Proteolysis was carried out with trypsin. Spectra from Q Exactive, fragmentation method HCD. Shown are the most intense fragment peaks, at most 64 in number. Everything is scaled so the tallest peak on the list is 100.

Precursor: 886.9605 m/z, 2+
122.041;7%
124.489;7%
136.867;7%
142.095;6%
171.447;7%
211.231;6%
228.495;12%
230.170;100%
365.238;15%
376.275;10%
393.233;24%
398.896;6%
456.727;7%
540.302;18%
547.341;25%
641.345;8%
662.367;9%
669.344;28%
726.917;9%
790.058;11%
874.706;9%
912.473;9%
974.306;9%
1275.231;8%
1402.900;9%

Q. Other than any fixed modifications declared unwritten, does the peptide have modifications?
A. Yes, the peptide bears a TMT 6/10/11-plex tag on the N-terminus and a TMT 6/10/11-plex tag on K11.

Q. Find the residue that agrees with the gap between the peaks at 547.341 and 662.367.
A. The residue matching the gap of 115.026 is aspartate (D), residue mass 115.027.

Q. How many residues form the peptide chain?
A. Residues: 11.

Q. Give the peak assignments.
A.
376.275 y1
547.341 y3
662.367 y4
393.233 b1
540.302 b2
669.344 b3
365.238 a1
641.345 a3
230.170 cleaved tag

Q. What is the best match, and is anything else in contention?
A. [+229.1629]-YFEIEEADGNK[+229.1629] [very high]

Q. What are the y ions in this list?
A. y1, y3 and y4.

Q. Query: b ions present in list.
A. b1, b2 and b3.